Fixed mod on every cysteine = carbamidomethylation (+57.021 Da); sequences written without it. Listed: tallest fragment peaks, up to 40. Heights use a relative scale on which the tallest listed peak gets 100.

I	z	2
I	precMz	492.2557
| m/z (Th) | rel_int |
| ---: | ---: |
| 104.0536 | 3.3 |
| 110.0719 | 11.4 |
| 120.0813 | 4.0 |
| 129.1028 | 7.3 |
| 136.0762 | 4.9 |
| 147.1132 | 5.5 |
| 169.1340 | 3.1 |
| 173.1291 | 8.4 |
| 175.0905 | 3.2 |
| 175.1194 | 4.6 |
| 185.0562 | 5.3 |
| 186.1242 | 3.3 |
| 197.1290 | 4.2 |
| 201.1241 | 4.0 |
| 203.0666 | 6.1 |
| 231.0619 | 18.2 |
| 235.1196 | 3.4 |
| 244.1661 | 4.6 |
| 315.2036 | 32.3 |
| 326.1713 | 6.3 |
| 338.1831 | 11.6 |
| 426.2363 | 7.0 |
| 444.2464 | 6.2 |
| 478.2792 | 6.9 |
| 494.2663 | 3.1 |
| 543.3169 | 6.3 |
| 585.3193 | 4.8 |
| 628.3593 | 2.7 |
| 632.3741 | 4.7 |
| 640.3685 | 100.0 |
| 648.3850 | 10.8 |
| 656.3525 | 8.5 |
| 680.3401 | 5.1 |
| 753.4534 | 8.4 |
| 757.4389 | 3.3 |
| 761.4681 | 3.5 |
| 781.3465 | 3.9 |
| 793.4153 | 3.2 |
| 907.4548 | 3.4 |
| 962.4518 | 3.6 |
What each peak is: y6 at 640.3685; y3 at 315.2036; b2 at 231.0619; y7 at 753.4534; y1-H2O at 129.1028; y4-H2O at 426.2363; int DLP at 326.1713; y5 at 543.3169; y4 at 444.2464; a2 at 203.0666; y1 at 147.1132; int PV at 197.1290; y2-NH3 at 201.1241; int PV-CO at 169.1340; int PVEPA at 494.2663
Leading candidate: DDLPVEPAK, probability 99%
Formula: C43H70N10O16
Monoisotopic mass: 982.4971 Da
Precursor error: -0.3 ppm
Explained intensity: 62%
Order taken from the database: P7-A8

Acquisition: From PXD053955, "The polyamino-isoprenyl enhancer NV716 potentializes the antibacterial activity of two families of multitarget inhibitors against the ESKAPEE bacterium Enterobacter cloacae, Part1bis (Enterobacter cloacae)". Organism of origin: Enterobacter cloacae. The study tests whether the membrane-permeabilizing enhancer NV716 lets oxadiazolone (OX) and cyclipostin/cyclophostin (CyC) inhibitors act on Enterobacter cloacae. It identifies their protein targets by click-chemistry activity-based protein profiling. Cultures were treated with alkyne probes iBPyneOX or CyC32yne plus NV716, or DMSO plus NV716 as the control. Biotin-clicked proteins were enriched on streptavidin and compared by label-free quantification. The sample: strain: ATCC 23355; material: cell lysate; extract: streptavidin enrichment of click-labelled proteins. The protein sample was treated with trypsin for digestion. These spectra were measured on Q Exactive Plus. Fragment m/z values are singly charged equivalents where a charge could be assigned, and as recorded otherwise.